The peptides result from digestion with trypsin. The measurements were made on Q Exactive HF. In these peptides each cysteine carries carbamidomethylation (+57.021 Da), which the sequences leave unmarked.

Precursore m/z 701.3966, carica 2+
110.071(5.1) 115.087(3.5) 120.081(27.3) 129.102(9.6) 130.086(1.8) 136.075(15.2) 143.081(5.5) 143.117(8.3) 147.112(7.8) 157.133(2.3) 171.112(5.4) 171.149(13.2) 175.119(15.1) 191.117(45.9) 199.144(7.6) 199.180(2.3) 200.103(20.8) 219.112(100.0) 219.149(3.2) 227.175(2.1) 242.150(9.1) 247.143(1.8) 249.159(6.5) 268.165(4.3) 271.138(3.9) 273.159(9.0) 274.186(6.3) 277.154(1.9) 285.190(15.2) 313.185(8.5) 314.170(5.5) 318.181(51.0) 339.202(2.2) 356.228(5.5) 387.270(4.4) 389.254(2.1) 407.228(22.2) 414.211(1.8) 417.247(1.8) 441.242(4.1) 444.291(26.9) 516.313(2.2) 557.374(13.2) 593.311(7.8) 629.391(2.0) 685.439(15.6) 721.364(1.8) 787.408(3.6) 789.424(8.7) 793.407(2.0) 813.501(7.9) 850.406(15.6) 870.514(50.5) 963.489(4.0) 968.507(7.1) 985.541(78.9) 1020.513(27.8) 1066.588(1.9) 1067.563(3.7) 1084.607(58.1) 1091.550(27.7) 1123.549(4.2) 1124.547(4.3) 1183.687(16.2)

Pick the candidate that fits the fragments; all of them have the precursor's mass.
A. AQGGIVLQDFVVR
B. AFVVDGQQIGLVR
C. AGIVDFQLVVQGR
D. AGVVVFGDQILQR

The peptide is AFVVDGQQIGLVR (B).

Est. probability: 0.99
Matched peaks: 219.112 (b2+), 985.541 (y9+), 1084.607 (y10+), 318.181 (b3+), 870.514 (y8+), 191.117 (a2+), 120.081 (imm. F), 444.291 (y4+), 1183.687 (y11+), 685.439 (y6+), 175.119 (y1+), 557.374 (y5+), 171.149 (internal-VV-CO), 242.150 (internal-QI), 143.117 (internal-IG-CO), 199.144 (internal-VV), 968.507 (y9-NH3+), 274.186 (y2+), 314.170 (internal-VVD), 171.112 (internal-IG), 387.270 (y3+), 219.149 (internal-FV-CO), 389.254 (a4+), 247.143 (internal-FV), 417.247 (b4+)
Likely co-fragmented peptide: AAGLAGIEQWPYK (2+), giving 143.081 (b2+), 147.112 (y1+), 200.103 (b3+), 313.185 (b4+), 407.228 (y3+), 441.242 (b6+), 593.311 (y4+), 721.364 (y5+), 850.406 (y6+), 963.489 (y7+), 1020.513 (y8+), 1091.550 (y9+)